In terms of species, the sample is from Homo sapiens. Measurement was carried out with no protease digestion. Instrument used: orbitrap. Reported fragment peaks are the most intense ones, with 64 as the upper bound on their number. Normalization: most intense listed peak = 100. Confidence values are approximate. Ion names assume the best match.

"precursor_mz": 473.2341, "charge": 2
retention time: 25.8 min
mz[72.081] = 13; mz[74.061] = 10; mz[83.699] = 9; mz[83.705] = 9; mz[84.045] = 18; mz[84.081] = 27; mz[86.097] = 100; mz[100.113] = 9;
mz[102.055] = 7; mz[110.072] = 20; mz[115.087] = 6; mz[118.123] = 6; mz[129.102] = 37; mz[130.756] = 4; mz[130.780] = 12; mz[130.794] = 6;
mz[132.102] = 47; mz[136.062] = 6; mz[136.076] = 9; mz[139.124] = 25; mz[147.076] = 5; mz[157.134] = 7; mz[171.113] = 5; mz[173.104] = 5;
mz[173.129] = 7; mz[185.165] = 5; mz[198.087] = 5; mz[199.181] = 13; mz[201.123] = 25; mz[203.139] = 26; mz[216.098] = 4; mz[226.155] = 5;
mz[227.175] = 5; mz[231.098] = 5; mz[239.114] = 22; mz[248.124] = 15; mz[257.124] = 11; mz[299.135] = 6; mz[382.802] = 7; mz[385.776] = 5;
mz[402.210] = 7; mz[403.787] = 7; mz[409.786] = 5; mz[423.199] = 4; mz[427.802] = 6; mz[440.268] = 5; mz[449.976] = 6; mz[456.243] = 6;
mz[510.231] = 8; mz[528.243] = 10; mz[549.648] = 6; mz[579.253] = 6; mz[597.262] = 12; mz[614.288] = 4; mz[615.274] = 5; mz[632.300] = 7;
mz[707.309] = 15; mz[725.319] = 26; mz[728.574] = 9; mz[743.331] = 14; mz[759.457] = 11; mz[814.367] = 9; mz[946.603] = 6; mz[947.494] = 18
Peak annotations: a1 74.061, Imm-Q-NH3 84.045, Imm-L/I 86.097, Imm-H 110.072, y1 132.102, internal SQ-H2O 198.087, y2 203.139, internal SQ 216.098, b2 239.114, b6-H2O++ 299.135, b5-H2O 510.231, b5 528.243, b6-H2O 597.262, b6 615.274, b7-H2O 725.319, b7 743.331, b8 814.367
Proposed sequence: THSTTSQAI
Confidence: confident
Competing matches: -
Formula: C38H64N12O16
Precursor error: -2.8 ppm
Intensity explained: 44%
Source protein: Zinc phosphodiesterase ELAC protein 2 (ELAC2, Q9BQ52)
Protein positions: 701-709
Observed mass: 944.454 Da
Residues whose order the peaks leave open: T1-H2, S3-T5